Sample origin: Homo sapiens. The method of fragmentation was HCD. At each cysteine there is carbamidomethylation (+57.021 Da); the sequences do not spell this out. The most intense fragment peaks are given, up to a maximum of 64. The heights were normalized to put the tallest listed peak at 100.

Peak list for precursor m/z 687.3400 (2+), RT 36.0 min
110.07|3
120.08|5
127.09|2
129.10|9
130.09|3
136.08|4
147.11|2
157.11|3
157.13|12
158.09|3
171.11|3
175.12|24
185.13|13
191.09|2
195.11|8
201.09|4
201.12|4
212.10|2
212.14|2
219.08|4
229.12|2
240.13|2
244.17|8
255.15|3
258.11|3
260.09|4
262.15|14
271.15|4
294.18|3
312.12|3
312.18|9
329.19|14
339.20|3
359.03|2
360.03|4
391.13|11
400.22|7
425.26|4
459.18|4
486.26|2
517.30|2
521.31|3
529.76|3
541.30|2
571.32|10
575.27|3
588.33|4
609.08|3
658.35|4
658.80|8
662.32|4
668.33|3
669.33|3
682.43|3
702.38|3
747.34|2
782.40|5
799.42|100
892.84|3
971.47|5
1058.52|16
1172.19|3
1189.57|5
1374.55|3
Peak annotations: y6+ = 799.42, y1+ = 175.12, y9+ = 1058.52, b2+ = 185.13, a2+ = 157.13, int. MSGD = 391.13, y2+ = 312.18, y6++ = 400.22, y8+ = 971.47, y6-NH3+ = 782.40, y4+ = 588.33, Imm-Y = 136.08, int. SGD = 260.09, int. MS = 219.08, y3+ = 425.26, y1-NH3+ = 158.09, Imm-H = 110.07, y9++ = 529.76, y1-H2O+ = 157.11, int. MS-CO = 191.09, int. PN = 212.10
Assignment: LAMSGDPNYLHR
Match probability: 99%
Molecular formula: C59H92N18O18S
Calculated monoisotopic mass: 1372.6558 Da
Precursor error: +7.0 ppm
Intensity explained: 57%
Bonds covered: 8 of 11
Organism: Homo sapiens